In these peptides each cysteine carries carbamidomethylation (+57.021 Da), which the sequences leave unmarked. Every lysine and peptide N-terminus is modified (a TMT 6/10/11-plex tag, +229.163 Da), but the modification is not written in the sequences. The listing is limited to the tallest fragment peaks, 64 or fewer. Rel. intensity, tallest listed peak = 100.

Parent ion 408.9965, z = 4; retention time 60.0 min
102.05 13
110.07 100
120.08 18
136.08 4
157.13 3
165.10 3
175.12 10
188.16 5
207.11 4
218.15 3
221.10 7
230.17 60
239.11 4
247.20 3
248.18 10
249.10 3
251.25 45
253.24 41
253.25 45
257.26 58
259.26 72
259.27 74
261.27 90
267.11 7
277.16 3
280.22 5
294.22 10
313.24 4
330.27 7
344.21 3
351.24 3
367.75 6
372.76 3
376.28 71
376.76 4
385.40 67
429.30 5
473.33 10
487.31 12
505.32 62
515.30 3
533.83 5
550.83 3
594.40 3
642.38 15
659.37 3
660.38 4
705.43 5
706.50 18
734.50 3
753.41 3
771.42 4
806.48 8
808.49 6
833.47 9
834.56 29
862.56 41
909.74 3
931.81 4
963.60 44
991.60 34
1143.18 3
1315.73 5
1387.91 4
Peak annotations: 102.05 (immonium E) | 110.07 (immonium H) | 120.08 (immonium F) | 230.17 (cleaved tag) | 294.22 (b1(2+)) | 367.75 (b2(2+)) | 376.28 (y1) | 487.31 (y2-H2O) | 505.32 (y2) | 642.38 (y3) | 706.50 (a2) | 734.50 (b2) | 753.41 (y4-H2O) | 771.42 (y4) | 834.56 (a3) | 862.56 (b3) | 963.60 (a4) | 991.60 (b4)
Candidate sequences:
1. KFQEHEK (near certain, 99%)
Monoisotopic mass: 1631.9604 Da
Precursor error: -2.1 ppm
Share of listed intensity explained: 45%
Cleavages seen: 6 of 6
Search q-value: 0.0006
From protein: Steroid 21-hydroxylase (MGAL_10B066573, A0A8B6E861)
Protein's organism: Mytilus galloprovincialis
Measured neutral mass: 1631.957 Da
Residues whose order the peaks leave open: none

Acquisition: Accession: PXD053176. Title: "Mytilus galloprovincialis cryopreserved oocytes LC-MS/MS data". Sample organism: Mytilus galloprovincialis. Experimental condition: material: oocytes; multiplexed conditions: seawater control, DMSO 1.5 M, ethylene glycol 1.5 M, each cryoprotectant with flash freezing or monitored slow freezing; fraction: 5. The digest was prepared with trypsin. Recorded on LTQ Orbitrap Elite.